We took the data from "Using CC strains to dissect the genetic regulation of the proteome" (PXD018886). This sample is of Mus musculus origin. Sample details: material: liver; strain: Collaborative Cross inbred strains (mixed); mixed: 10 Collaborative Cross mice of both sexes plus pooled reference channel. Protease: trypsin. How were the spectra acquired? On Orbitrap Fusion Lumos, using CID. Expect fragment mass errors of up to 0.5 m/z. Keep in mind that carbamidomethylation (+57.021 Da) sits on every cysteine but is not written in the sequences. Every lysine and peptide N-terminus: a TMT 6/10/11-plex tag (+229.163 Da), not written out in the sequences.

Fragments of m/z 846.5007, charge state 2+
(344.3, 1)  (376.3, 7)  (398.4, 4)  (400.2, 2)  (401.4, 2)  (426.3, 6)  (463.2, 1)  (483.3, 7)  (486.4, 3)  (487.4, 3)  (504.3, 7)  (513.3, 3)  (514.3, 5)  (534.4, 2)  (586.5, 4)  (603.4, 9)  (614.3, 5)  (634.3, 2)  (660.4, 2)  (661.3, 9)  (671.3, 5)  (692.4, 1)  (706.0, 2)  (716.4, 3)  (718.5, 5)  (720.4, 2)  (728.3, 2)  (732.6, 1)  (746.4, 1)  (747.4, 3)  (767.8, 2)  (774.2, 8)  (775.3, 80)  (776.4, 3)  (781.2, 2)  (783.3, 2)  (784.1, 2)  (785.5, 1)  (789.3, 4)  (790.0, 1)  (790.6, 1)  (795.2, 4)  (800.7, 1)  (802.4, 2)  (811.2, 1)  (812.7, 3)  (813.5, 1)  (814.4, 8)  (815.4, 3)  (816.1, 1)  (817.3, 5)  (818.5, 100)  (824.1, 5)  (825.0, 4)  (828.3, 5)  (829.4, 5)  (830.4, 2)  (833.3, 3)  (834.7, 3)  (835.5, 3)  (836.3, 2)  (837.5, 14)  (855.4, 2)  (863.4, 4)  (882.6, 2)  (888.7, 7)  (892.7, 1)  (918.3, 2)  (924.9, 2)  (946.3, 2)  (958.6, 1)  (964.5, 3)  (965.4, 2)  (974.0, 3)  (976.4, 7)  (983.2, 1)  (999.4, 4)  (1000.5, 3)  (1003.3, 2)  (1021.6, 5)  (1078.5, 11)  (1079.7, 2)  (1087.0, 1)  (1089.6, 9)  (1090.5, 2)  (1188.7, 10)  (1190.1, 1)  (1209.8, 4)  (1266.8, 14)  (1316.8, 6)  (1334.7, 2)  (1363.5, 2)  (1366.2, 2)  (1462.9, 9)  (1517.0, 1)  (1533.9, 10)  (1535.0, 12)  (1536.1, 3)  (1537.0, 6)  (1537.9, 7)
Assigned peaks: 376.3 -> y1, 398.4 -> a2, 426.3 -> b2, 483.3 -> b3, 486.4 -> y2-H2O, 504.3 -> y2, 603.4 -> y3, 614.3 -> b4, 671.3 -> b5, 716.4 -> y4, 728.3 -> b6, 837.5 -> precursor-H2O²⁺, 863.4 -> y5, 964.5 -> y6, 965.4 -> y6+i, 976.4 -> b8, 1021.6 -> y7, 1078.5 -> y8, 1079.7 -> y8+i, 1089.6 -> b9, 1090.5 -> b9+i, 1188.7 -> b10, 1209.8 -> y9, 1266.8 -> y10, 1316.8 -> b11
Call: PVGMGGTFIVQK, 99%
Calculated mass: 1690.9846 Da
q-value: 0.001
Order taken from the database: P1-V2